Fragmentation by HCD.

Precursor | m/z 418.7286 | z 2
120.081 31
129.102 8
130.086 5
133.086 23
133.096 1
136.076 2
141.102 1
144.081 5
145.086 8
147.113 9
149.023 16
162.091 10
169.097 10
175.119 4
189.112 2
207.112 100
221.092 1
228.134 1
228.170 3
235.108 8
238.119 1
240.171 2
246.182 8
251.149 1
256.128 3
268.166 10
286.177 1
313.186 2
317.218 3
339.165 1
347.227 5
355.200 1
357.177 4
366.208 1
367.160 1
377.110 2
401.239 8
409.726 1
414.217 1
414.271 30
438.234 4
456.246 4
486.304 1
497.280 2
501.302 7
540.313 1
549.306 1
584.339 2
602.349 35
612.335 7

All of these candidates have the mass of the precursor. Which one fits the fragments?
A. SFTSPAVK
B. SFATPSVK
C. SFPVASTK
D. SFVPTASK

SFTSPAVK, candidate A.

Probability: 0.99
Labelled peaks: 120.08 F immonium; 129.10 y1-H2O; 130.09 y1-NH3; 141.10 PA-CO internal; 147.11 y1; 169.10 PA internal; 207.11 a2; 228.17 y2-H2O; 235.11 b2; 238.12 SPA-H2O internal; 246.18 y2; 256.13 SPA internal; 268.17 PAV internal; 317.22 y3; 357.18 TSPA internal; 366.21 y7-H2O^2+; 409.73 precursor-H2O^2+; 414.27 y4; 501.30 y5; 584.34 y6-H2O; 602.35 y6